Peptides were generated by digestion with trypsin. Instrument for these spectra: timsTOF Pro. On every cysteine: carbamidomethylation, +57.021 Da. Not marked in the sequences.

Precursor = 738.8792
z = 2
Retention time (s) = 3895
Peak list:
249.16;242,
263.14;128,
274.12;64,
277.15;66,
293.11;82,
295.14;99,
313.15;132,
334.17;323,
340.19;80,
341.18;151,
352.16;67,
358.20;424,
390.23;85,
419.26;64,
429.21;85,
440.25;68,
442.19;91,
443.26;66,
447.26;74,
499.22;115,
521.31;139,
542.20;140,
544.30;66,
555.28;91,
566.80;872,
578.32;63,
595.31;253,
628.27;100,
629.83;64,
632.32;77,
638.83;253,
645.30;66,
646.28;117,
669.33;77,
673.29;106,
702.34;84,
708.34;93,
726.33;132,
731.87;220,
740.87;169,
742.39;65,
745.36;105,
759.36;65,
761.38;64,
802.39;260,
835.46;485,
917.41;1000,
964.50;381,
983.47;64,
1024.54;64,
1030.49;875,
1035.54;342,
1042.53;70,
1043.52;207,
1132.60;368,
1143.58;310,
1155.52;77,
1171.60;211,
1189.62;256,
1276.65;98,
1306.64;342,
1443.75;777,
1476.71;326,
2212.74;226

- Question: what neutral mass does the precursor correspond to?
  By the relation M = (m/z − 1.00728) × 2, M is 1475.744 Da.

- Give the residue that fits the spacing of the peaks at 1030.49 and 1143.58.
  A residue mass of 113.08, that of leucine or isoleucine (L/I), matches the observed gap of 113.09.

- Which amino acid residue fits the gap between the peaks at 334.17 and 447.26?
  The step is 113.09; leucine or isoleucine (L/I) has residue mass 113.08 and matches it.

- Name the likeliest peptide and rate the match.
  {"AVYLLDGNSWPNK": 0.99}

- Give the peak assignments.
  b3 334.17
y3-NH3 341.18
y3 358.20
internal YLL 390.23
b4 447.26
y4 544.30
y11-NH3++ 645.30
y6 745.36
y7 802.39
y8 917.41
y9 1030.49
y10 1143.58
y11 1306.64

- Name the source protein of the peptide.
  Alpha-2-macroglobulin-like (A0A8C1LE88, Cyprinus carpio), residues 398 to 410 (other genes whose proteins hold it: 12).